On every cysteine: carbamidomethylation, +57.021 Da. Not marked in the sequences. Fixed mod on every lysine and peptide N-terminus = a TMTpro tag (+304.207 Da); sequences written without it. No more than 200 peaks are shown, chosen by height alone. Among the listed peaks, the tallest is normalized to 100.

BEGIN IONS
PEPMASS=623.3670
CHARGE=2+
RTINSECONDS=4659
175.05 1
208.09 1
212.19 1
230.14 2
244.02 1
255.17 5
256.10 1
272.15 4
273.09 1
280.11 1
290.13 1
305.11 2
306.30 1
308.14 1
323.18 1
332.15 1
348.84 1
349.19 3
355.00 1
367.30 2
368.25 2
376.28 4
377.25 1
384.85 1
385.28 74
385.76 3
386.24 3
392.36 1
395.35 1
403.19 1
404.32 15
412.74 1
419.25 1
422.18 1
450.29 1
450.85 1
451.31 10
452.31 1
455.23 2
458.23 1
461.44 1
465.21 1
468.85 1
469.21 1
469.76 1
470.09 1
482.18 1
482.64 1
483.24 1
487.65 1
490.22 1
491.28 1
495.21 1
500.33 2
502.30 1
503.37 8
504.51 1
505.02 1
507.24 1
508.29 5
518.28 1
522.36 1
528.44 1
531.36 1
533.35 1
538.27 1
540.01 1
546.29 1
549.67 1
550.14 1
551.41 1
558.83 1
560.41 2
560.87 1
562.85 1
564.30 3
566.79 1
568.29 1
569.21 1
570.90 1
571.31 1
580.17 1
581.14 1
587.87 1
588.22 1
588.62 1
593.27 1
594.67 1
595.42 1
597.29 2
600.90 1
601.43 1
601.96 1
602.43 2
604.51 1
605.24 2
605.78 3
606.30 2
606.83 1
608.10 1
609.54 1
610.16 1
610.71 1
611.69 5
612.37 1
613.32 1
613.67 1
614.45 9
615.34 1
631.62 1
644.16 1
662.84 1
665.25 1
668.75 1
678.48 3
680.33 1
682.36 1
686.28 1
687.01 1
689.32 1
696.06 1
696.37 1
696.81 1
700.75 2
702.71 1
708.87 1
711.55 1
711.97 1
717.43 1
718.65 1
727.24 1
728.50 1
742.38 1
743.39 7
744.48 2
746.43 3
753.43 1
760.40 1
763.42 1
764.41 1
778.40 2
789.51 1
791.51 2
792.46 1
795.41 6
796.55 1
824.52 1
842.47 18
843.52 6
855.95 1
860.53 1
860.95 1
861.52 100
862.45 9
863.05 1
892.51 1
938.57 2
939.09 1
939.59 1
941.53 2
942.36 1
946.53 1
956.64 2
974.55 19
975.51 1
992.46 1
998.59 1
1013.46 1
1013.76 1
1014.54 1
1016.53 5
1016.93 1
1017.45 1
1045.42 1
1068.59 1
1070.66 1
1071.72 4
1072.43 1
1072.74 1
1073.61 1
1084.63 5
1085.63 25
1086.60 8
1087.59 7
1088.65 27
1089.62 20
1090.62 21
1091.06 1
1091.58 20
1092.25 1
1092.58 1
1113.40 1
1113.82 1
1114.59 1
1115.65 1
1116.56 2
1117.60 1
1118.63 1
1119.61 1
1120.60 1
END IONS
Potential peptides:
#1 VVGWDLPR	99%
PTMs: only the fixed ones
Molecular formula: C52[13C]7H93N13[15N]2O14
Precursor error: -0.6 ppm
Cleavages seen: 6 of 7
Observed mass: 1244.719 Da
Residues whose order the peaks leave open: G3-W4
Interpreted peaks:
y2-NH3	255.17
y2	272.15
a1	376.28
y3	385.28
b1	404.32
b2	503.37
b2+i	504.51
prec-H2O^2	614.45
y6	743.39
y6+i	744.48
b4	746.43
y7	842.47
b5	861.52
b5+i	862.45
b6-H2O	956.64
b6	974.55
b6+i	975.51
b7	1071.72

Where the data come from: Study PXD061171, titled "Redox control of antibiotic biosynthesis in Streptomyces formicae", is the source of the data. The material is from Streptomyces formicae. Sample conditions: material: whole-cell biomass; medium: SFM agar; time: 5 days growth. Protease: trypsin. Acquisition details: instrument Orbitrap Eclipse, fragmentation CID. Fragment m/z values are accurate only to about 0.5.